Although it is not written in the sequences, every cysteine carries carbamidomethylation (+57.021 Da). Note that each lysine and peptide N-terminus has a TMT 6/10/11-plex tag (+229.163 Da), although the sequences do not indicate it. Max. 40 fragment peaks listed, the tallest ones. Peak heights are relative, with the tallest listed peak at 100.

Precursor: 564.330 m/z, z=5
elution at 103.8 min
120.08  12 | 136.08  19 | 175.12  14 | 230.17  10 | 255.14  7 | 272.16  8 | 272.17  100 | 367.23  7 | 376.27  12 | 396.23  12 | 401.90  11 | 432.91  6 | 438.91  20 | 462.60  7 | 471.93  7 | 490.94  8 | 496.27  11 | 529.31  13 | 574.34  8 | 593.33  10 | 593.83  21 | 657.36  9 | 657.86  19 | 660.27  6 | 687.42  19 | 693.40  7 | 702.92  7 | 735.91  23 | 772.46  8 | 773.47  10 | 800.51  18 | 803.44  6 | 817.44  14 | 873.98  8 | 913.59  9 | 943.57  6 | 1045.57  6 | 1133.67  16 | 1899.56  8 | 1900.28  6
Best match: HEFGKEQVGYLLLTKDPR, 0.99
Mods: only the fixed ones
Explained intensity: 68%
Bonds covered: 11 of 17
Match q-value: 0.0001
Labelled peaks: {"120.08": "Imm-F", "136.08": "Imm-Y", "175.12": "y1+", "230.17": "cleaved tag", "255.14": "y2-NH3+", "272.17": "y2+", "367.23": "b1+", "396.23": "b6+++", "438.91": "b7+++", "471.93": "b8+++", "490.94": "b9+++", "496.27": "b2+", "529.31": "b5++", "574.34": "internal TKD", "593.83": "b6++", "657.86": "b7++", "687.42": "internal LTKD", "702.92": "y10++", "735.91": "b9++", "817.44": "b10++", "873.98": "b11++"}

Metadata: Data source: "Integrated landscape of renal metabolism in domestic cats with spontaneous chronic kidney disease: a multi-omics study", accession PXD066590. The sample comes from Felis catus. Protein digestion was performed with trypsin. The measurements were made on Orbitrap Fusion Lumos.